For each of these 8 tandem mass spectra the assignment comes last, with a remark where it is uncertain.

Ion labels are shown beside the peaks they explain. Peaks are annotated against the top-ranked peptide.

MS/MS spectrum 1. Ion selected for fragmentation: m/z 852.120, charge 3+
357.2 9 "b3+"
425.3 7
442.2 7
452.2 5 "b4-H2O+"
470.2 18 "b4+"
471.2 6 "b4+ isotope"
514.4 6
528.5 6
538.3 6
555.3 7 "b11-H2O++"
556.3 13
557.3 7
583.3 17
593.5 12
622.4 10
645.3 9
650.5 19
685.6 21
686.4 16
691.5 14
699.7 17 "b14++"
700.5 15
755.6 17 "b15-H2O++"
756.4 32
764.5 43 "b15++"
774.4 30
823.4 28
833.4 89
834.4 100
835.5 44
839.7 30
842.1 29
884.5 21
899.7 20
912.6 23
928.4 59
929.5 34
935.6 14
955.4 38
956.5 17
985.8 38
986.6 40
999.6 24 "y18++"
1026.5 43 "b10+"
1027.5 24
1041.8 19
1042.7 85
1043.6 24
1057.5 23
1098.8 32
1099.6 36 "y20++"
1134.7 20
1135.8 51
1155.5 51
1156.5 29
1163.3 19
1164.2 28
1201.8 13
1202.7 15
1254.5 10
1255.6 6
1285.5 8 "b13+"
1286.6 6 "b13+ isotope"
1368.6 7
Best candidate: Q[Deamidated]RALSAVSVLTSALEELEESRHK (confidence 0.70)
Neutral mass: 2553.338 Da

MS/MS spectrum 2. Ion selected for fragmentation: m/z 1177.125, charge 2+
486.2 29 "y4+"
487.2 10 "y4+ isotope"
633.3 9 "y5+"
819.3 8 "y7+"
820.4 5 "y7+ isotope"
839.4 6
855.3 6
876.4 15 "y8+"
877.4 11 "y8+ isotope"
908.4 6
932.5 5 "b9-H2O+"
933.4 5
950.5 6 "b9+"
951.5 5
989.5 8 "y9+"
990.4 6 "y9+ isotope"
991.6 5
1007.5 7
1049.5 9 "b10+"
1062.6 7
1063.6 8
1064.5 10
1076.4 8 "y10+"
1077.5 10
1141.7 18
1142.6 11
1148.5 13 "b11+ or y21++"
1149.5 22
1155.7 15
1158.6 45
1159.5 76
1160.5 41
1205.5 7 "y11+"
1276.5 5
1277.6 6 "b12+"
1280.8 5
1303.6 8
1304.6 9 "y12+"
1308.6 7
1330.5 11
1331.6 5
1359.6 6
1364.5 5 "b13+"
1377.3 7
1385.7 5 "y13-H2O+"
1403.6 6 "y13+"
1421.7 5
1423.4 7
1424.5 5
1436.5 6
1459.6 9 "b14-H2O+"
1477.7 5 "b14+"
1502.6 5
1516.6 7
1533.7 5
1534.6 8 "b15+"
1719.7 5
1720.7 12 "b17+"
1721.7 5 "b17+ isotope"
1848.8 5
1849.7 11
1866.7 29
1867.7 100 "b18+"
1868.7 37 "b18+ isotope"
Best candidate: GFFATLVDVVVQ[Deamidated]SLGDAFPELK (confidence 0.90)
Mods: deamidation on Q12; From protein: Alanine--tRNA ligase, cytoplasmic (AARS1, P49588); Position in protein: 344-365; Taxon: Homo sapiens; Neutral mass: 2352.235 Da

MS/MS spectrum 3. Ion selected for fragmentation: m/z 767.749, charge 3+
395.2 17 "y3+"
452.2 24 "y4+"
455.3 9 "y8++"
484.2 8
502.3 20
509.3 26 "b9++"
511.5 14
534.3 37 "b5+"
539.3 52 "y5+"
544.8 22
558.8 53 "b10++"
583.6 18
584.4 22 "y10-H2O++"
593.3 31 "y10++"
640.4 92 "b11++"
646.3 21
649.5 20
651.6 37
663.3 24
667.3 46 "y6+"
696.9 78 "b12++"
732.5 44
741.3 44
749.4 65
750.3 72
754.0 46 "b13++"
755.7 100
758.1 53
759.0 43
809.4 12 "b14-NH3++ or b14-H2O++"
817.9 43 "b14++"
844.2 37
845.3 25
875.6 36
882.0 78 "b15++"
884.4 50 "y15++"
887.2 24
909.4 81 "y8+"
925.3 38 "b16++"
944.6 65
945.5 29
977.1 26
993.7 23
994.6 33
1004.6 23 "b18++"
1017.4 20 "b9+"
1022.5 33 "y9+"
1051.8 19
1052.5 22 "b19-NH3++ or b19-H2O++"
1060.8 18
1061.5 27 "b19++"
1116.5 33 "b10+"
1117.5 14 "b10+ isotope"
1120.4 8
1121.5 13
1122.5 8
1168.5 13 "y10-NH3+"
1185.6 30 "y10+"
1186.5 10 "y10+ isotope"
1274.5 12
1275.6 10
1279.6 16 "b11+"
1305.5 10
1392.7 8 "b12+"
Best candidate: IGHLLPEEQVYLNQQSGTIR[Label:13C(6)] (confidence 0.99)
Mods: a heavy SILAC label on R20; From protein: E3 ubiquitin-protein ligase UBR5 (UBR5, O95071); Position in protein: 1360-1379; Taxon: Homo sapiens; Neutral mass: 2300.225 Da

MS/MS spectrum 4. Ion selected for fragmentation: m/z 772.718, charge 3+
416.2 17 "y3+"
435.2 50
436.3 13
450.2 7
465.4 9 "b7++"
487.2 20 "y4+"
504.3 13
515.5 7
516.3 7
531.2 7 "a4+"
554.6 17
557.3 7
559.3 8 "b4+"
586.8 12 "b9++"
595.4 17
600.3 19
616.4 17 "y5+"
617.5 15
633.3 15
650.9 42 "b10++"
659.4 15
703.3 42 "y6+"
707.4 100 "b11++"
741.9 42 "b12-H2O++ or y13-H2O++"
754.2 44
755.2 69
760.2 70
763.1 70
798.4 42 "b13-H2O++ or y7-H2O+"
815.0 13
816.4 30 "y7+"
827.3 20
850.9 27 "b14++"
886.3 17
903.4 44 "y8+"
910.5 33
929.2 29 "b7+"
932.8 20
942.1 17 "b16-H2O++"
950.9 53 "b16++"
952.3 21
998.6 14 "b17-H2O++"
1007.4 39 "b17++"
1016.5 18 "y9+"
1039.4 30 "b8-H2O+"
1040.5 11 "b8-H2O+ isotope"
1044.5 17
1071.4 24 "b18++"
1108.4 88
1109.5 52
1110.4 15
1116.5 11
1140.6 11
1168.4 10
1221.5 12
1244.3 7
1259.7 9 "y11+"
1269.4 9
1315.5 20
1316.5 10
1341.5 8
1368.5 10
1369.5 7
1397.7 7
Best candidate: [Carbamidomethyl]-C[Carbamidomethyl]RGQQEIQDQLSLSEALQR (confidence 0.65); else C[Carbamidomethyl]RGQQE[Carbamidomethyl]IQDQLSLSEALQR (confidence 0.05)
Neutral mass: 2315.132 Da

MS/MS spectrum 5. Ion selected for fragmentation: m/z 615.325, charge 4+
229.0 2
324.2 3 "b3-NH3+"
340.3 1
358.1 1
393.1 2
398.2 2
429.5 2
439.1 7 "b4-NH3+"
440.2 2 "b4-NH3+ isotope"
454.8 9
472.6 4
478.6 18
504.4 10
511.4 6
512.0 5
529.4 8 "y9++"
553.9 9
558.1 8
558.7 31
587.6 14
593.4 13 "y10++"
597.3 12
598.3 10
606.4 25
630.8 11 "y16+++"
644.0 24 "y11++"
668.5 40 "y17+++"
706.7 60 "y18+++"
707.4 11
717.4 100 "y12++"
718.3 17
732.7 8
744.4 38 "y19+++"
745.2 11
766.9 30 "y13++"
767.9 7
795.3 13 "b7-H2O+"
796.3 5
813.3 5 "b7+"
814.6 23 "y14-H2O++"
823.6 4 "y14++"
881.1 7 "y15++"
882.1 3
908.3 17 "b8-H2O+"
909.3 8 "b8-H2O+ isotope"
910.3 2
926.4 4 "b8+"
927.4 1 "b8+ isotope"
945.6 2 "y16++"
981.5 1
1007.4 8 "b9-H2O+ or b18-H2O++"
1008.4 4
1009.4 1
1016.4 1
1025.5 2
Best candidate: QVLDLEDLVFTQGSHFMANK[Label:2H(4)]R[Label:13C(6)] (confidence 0.99)
Mods: a SILAC label on K20 and a heavy SILAC label on R21; From protein: U5 small nuclear ribonucleoprotein 200 kDa helicase (SNRNP200, O75643); Position in protein: 407-427; Taxon: Homo sapiens; Neutral mass: 2457.271 Da

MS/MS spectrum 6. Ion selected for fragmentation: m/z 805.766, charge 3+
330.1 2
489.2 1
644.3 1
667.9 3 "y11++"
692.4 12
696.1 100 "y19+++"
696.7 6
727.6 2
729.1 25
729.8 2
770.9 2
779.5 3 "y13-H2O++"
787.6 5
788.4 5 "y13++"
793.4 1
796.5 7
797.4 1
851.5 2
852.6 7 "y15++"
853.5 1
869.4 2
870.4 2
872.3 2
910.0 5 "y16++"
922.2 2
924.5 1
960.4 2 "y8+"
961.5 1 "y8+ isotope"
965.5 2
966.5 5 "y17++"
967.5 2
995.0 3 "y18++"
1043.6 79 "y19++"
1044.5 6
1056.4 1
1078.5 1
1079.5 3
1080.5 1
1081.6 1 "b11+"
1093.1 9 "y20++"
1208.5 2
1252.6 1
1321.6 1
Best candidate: MVVPGLDGAQIPR[Label:13C(6)]DPSQQELPR[Label:13C(6)] (confidence 0.90)
Mods: a heavy SILAC label on R13 and a heavy SILAC label on R22; From protein: Fatty acid synthase (FASN, P49327); Position in protein: 1159-1180; Taxon: Homo sapiens; Neutral mass: 2414.276 Da

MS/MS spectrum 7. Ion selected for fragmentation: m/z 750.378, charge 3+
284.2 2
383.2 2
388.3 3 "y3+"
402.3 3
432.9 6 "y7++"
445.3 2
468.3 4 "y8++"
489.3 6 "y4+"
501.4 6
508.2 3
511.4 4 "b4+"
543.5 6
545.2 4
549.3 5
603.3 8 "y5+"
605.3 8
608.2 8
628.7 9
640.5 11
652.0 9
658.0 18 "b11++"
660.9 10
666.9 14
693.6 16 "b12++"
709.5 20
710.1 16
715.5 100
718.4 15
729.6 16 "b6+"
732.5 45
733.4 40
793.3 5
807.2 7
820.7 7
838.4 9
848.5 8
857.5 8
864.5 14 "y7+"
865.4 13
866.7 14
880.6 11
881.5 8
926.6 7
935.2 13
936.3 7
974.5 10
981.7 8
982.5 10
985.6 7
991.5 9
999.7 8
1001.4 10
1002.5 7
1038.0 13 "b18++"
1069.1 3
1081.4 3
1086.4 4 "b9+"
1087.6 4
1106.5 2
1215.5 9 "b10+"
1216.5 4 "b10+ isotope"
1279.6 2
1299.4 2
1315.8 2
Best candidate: [Acetyl]-LLLEAM[Oxidation]DELEVAFNNTNVR (confidence 0.35)
Neutral mass: 2248.112 Da

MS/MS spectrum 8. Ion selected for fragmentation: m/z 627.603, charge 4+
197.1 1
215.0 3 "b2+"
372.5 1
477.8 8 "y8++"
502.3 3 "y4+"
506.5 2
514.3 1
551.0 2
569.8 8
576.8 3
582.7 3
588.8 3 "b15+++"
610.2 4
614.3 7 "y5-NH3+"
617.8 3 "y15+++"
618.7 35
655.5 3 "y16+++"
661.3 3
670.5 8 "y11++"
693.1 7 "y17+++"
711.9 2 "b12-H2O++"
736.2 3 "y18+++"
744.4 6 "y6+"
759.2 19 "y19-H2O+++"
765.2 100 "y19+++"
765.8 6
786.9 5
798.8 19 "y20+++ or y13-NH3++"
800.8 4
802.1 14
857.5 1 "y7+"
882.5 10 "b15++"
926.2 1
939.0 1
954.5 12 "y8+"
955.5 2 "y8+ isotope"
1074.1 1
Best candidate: LTSELITHIC[Carbamidomethyl]K[Carbamidomethyl]SLPLLENQIK (confidence 0.45); else LTSELITH[Carbamidomethyl]IC[Carbamidomethyl]KSLPLLENQIK (confidence 0.20)
Neutral mass: 2506.383 Da

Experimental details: Taxonomy: Homo sapiens. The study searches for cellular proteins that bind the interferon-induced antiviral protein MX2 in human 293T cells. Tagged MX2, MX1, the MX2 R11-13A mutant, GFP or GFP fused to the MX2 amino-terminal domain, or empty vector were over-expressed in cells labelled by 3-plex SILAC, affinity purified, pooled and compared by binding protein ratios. Proteins were proteolysed with trypsin. Run on LTQ Orbitrap Velos. Fragment tolerance: 0.5 m/z.